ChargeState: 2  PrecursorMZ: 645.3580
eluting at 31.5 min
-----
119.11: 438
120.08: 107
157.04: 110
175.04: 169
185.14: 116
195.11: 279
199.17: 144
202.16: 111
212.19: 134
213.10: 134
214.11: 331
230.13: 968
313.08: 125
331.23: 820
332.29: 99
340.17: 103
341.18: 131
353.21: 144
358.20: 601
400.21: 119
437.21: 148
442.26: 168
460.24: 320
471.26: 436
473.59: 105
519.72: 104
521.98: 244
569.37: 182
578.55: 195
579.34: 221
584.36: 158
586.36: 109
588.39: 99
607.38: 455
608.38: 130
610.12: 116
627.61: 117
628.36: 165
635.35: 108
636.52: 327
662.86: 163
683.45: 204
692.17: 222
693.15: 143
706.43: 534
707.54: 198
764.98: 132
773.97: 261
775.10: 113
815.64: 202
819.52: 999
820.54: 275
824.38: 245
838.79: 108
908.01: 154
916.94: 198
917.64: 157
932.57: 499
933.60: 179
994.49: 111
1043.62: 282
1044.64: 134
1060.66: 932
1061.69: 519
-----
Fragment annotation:
  331.23 y3 +PSK
  460.24 y4 +E
  607.38 y5 +F
  706.43 y6 +V
  819.52 y7 +I
  932.57 y8 +I
  1060.66 y9 +Q
  230.13 b2 +TQ
  358.20 b3 +Q
  471.26 b4 +I
  584.36 b5 +I
  683.45 b6 +V
  442.26 y4-H2O
  1043.62 y9-NH3
  212.19 b2-H2O
  340.17 b3-H2O
  341.18 b3-NH3
  202.16 a2
  636.52 p-H2O 2+
  120.08 imm F
  608.38 y5 isotope
  707.54 y6 isotope
  820.54 y7 isotope
  933.60 y8 isotope
  1044.64 y9-NH3 isotope
  1061.69 y9 isotope
Rank 1: TQQIIVFEPSK
Certainty: almost certain, 99%
PTMs: none | Formula: C59H96N14O18 | Calculated monoisotopic mass: 1288.7027 Da | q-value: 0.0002 | From protein: Peptidase C45 acyl-coenzyme A:6-aminopenicillanic acid acyl-transferase (Ccel_3232, B8I0W6) | Position in protein: 387-397 | Measured neutral mass: 1288.701 Da

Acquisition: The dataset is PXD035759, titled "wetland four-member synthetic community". Recorded for this sample: organism: Ruminiclostridium cellulolyticum + Desulfovibrio vulgaris + Methanospirillum hungatei + Methanosaeta concilii; strain: H10 + Hildenborough + JF-1 + GP6; material: cells (quad-culture cell pellet); medium: modified VM medium with 10 g/L cellulose. Proteins were cut into peptides with trypsin. The instrument in this experiment was LTQ Orbitrap Elite; ions were fragmented by HCD. Fragment tolerance: 0.5 m/z.